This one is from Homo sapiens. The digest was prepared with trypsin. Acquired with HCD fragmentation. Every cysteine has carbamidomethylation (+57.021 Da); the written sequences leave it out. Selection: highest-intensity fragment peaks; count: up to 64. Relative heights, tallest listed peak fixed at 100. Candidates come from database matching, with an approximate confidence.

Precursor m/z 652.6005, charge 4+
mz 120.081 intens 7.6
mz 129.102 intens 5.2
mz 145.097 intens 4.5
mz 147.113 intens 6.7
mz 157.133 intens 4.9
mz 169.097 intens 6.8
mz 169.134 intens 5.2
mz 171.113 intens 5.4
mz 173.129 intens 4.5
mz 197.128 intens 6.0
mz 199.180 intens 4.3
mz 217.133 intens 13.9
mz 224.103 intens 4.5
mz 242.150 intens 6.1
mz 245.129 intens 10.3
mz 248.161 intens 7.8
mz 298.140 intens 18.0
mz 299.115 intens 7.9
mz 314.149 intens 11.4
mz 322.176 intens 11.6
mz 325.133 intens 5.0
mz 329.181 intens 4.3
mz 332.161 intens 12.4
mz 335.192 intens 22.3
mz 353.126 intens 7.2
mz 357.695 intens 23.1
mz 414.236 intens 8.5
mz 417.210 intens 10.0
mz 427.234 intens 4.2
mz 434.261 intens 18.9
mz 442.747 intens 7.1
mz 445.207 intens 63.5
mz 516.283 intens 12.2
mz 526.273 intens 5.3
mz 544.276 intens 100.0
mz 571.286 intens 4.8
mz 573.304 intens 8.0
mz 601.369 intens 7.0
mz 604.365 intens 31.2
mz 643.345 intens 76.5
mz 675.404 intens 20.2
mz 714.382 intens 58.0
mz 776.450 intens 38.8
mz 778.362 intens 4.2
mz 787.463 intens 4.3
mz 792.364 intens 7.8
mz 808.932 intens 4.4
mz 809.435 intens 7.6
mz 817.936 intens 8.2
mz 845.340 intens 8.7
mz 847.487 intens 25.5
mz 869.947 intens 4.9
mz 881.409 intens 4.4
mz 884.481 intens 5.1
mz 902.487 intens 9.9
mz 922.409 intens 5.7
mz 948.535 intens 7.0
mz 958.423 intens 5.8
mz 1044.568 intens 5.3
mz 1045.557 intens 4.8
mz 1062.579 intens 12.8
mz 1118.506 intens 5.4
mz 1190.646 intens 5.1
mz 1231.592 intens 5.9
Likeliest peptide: [+42.0106]-AGEFVVALGSPFSLQNTATAGIVSTK
Probability correct: 90%
PTMs: acetylation on the N-terminus | Calculated monoisotopic mass: 2606.3592 Da | Organism: Homo sapiens | Observed mass: 2606.373 Da
Peak labels:
147.113 → y1+
248.161 → y2+
335.192 → y3+
434.261 → y4+
604.365 → y6+
675.404 → y7+
776.450 → y8+
847.487 → y9+
948.535 → y10+
1062.579 → y11+
1190.646 → y12+
817.936 → y16++
129.102 → y1-H2O+
1044.568 → y11-H2O+
1045.557 → y11-NH3+
808.932 → y16-H2O++
242.150 → int(ALG)
314.149 → int(SPF-H2O)
329.181 → int(SLQ)
332.161 → int(SPF)
573.304 → int(PFSLQ)
120.081 → imm. F
809.435 → y16-H2O++ isotope